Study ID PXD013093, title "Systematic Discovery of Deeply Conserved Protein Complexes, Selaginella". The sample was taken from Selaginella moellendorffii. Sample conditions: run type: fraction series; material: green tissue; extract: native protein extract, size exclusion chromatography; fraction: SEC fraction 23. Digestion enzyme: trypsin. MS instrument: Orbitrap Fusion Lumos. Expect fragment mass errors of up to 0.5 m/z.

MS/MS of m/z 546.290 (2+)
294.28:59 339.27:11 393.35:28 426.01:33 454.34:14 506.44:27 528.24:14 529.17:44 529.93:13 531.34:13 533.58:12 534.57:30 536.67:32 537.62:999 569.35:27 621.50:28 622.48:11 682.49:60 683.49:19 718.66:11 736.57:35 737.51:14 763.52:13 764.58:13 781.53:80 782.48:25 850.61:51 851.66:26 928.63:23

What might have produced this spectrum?
QLNDDLVFK (prob. 99%)

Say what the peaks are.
{"294.28": "y2", "393.35": "y3", "506.44": "y4", "621.50": "y5", "736.57": "y6", "850.61": "y7", "426.01": "y7^2+", "339.27": "b3-NH3", "569.35": "b5-NH3", "682.49": "b6-NH3", "781.53": "b7-NH3", "928.63": "b8-NH3", "537.62": "parent-H2O^2+", "622.48": "y5 M+1", "683.49": "b6-NH3 M+1", "737.51": "y6 M+1", "782.48": "b7-NH3 M+1", "851.66": "y7 M+1"}

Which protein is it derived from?
Histidine decarboxylase (SELMODRAFT_272099, D8T2V6), residues 441 to 449; it is shared, with other genes numbering 1.

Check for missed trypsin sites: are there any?
The peptide contains none.

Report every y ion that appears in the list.
y2, y3, y4, y5, y6 and y7.

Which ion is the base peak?
It is parent-H2O^2+ at m/z 537.62: the whole peptide after loss of water.